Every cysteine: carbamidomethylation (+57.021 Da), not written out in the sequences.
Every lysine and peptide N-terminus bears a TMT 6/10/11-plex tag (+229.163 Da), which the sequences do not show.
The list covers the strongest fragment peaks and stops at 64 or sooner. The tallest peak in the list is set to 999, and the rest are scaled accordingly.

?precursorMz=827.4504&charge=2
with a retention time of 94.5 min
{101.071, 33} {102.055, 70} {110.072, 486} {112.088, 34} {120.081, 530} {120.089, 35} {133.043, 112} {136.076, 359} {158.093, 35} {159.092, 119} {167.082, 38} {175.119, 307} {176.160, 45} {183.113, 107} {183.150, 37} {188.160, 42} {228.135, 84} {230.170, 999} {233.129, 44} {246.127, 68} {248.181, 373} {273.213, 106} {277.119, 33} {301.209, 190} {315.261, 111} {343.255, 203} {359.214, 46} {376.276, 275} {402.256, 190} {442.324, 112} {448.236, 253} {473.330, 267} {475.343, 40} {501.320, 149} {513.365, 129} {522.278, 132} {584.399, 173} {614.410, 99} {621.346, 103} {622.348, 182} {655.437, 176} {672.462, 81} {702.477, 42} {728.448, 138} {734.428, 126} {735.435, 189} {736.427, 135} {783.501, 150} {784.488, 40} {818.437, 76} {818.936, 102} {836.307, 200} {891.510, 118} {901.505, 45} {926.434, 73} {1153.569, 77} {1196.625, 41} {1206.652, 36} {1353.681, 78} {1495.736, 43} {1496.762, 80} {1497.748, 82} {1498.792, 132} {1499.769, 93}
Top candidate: ATVLNYLSN[Deamidated]CIR, 0.95
Chemical formula: C69[13C]4H121N18[15N]O22S | Calculated mass: 1652.8759 Da | Precursor error: +6.3 ppm | Cleavages seen: 8 of 11 | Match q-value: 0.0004 | Protein: Alpha-2-macroglobulin (A2M, A0ABI7YCN6) | Protein positions: 804-815 | Protein's organism: Felis catus
Fragment ions:
{101.071, 33}(none) {102.055, 70}(none) {110.072, 486}(none) {112.088, 34}(imm R-17) {120.081, 530}(none) {120.089, 35}(none) {133.043, 112}(imm C(cam)) {136.076, 359}(imm Y) {158.093, 35}(y1-17) {159.092, 119}(none) {167.082, 38}(none) {175.119, 307}(y1) {176.160, 45}(none) {183.113, 107}(none) {183.150, 37}(none) {188.160, 42}(none) {228.135, 84}(none) {230.170, 999}(intact tag) {233.129, 44}(none) {246.127, 68}(none) {248.181, 373}(none) {273.213, 106}(a1) {277.119, 33}(none) {301.209, 190}(b1) {315.261, 111}(none) {343.255, 203}(none) {359.214, 46}(none) {376.276, 275}(none) {402.256, 190}(b2) {442.324, 112}(none) {448.236, 253}(y3) {473.330, 267}(a3) {475.343, 40}(none) {501.320, 149}(b3) {513.365, 129}(none) {522.278, 132}(none) {584.399, 173}(none) {614.410, 99}(b4) {621.346, 103}(none) {622.348, 182}(none) {655.437, 176}(none) {672.462, 81}(none) {702.477, 42}(none) {728.448, 138}(b5) {734.428, 126}(none) {735.435, 189}(none) {736.427, 135}(none) {783.501, 150}(none) {784.488, 40}(none) {818.437, 76}(prec-18^2+) {818.936, 102}(prec-17^2+) {836.307, 200}(none) {891.510, 118}(b6) {901.505, 45}(none) {926.434, 73}(y7) {1153.569, 77}(y9) {1196.625, 41}(none) {1206.652, 36}(b9) {1353.681, 78}(y11) {1495.736, 43}(none) {1496.762, 80}(none) {1497.748, 82}(none) {1498.792, 132}(none) {1499.769, 93}(none)

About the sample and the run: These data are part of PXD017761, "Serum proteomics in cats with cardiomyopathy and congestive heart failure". The sample under study is from Felis catus. The peptides result from digestion with trypsin. Instrument of acquisition: Q Exactive.